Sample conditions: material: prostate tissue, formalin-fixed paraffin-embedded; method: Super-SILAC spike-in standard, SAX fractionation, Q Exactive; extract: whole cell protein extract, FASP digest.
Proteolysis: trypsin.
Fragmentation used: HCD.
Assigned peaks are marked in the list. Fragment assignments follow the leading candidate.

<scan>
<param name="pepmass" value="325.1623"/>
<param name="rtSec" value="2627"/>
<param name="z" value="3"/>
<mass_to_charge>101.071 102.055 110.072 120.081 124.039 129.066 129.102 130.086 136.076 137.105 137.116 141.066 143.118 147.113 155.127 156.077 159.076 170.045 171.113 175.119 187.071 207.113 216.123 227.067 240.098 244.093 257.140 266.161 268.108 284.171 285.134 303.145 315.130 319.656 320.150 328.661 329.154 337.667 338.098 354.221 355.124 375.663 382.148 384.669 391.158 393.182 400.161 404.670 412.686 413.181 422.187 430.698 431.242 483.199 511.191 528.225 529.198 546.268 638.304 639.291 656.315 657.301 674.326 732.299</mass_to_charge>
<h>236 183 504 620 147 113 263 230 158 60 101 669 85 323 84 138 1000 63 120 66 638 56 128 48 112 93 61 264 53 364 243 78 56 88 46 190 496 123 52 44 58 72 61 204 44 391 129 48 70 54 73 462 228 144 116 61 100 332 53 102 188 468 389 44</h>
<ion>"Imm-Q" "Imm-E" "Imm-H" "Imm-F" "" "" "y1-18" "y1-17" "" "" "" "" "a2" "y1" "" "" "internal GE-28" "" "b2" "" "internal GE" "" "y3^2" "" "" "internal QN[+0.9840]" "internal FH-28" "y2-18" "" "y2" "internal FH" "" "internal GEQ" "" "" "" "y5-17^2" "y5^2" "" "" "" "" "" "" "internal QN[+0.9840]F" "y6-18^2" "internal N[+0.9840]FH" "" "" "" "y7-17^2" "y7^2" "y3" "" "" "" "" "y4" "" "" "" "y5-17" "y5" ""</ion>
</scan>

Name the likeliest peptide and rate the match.
1. LGEQN[+0.9840]FHK [99%]